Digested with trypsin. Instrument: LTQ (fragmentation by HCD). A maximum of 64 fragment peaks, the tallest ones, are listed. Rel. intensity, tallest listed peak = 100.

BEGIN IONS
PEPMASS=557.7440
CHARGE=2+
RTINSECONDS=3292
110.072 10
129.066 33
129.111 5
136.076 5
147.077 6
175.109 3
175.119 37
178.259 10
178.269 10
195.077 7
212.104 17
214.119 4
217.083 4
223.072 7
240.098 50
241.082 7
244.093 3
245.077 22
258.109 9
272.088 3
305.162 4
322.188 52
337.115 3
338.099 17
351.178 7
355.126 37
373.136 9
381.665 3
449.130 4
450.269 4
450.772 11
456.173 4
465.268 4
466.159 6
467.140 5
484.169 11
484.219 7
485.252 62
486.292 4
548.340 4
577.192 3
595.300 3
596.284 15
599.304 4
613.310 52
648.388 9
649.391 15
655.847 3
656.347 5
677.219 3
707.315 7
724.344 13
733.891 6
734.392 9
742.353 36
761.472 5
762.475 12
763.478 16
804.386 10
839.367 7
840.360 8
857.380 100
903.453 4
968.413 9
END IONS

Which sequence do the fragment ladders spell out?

The precursor's neutral mass is 1113.473 Da, given m/z 557.7440 and charge 2+.

The y ions, taken from the C-terminus, build up from water plus a proton (19.018):
y1 175.119: +156.101 = R
y2 322.188: +147.069 = F
y3 485.252: +163.064 = Y
y4 613.310: +128.058 = Q
y5 742.353: +129.043 = E
y6 857.380: +115.027 = D
End of the y ladder to MH+: 257.10 = maybe A + W, or C(+57.02) + P, or E + Q; order not shown

b series, N-terminal end first, starting from the mass of a proton (1.007):
b2 258.109: +257.102 = maybe A + W, or C(+57.02) + P, or E + Q; order not shown
b3 373.136: +115.027 = D

Putting the steps together: (257.102 Da)DEQYFR. This is not a full sequence.

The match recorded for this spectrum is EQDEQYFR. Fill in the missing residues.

257.102 Da is EQ, whose residues add up to 257.101.
Total: 1113.473 Da calculated, 1113.473 Da from the precursor.

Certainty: confident, 99%
Assignments: 857.38 y6, 485.25 y3, 322.19 y2, 613.31 y4, 240.10 b2-18, 355.13 b3-18, 175.12 y1, 742.35 y5, 245.08 internal DE, 596.28 y4-17, 724.34 y5-18, 484.17 b4-18, 968.41 y7-17, 373.14 b3, 258.11 b2, 840.36 y6-17, 484.22 y7-18^2+, 839.37 y6-18, 241.08 b2-17, 136.08 imm. Y, 305.16 y2-17, 217.08 internal DE-28, 244.09 internal QD, 595.30 y4-18